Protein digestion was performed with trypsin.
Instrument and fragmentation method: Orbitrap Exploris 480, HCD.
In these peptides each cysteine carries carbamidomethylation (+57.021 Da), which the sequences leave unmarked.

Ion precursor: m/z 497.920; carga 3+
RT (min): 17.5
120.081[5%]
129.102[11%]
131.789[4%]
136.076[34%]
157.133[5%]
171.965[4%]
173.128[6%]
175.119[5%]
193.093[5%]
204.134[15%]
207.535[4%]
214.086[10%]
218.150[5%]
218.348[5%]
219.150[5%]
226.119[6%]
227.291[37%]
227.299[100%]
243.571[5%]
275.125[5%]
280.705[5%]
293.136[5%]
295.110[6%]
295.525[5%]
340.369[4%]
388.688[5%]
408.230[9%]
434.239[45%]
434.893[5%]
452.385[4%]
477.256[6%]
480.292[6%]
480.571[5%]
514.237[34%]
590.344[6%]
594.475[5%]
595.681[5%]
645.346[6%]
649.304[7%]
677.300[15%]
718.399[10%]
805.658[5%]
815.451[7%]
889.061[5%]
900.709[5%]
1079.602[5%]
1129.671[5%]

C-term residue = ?
Histidine, H.

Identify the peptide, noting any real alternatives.
RDQNYPGAIAIHH
Confidence: high

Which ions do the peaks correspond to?
293.14 -> y2, 477.26 -> y4, 590.34 -> y5, 718.40 -> y7, 815.45 -> y8, 408.23 -> y8²⁺, 514.24 -> b4, 677.30 -> b5, 275.13 -> y2-H2O, 649.30 -> a5, 226.12 -> internal PGA, 136.08 -> imm Y

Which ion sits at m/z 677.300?
m/z 677.300 is b5: the first 5 residues (RDQNY), charge 1+.

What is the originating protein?
Protease 1 (P15636, Achromobacter lyticus), residues 342 to 354.